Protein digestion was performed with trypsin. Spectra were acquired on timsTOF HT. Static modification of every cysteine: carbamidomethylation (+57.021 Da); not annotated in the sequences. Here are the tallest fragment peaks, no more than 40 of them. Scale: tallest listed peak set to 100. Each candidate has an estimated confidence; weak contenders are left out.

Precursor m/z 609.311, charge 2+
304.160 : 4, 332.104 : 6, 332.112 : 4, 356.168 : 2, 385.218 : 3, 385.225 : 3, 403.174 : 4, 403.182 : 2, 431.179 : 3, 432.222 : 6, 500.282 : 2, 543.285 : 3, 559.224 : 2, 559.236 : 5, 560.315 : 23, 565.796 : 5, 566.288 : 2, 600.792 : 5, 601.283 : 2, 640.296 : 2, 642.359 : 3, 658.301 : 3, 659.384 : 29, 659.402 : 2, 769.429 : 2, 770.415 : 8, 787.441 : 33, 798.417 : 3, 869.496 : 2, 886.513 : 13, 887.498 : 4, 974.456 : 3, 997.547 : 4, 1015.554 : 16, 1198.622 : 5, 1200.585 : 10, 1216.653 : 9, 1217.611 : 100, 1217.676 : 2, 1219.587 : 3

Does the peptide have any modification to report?
No modification to report.

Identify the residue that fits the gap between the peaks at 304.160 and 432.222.
Gap 128.062: glutamine (Q), residue mass 128.059.

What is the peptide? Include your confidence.
  SDEVQVKQER (firm)

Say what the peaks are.
y2+ +ER (304.160); y3+ +Q (432.222); y4+ +K (560.315); y5+ +V (659.384); y6+ +Q (787.441); y7+ +V (886.513); y8+ +E (1015.554); y9++ +D (565.796); b3+ +SDE (332.112); b4+ +V (431.179); b5+ +Q (559.236); b6+ +V (658.301); y4-NH3+ (543.285); y5-NH3+ (642.359); y6-H2O+ (769.429); y6-NH3+ (770.415); y6-H2O++ (385.218); y7-NH3+ (869.496); y8-H2O+ (997.547); b6-H2O+ (640.296); a4+ (403.182); prec-NH3++ (600.792); prec+ (1217.611)

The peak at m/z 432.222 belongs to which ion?
m/z 432.222 = y3+; the last 3 residues (QER), charge 1+.

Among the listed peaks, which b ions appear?
b3, b4, b5 and b6.

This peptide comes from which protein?
Complement C3 (C3, Q2UVX4, Bos taurus), residues 1571 to 1580.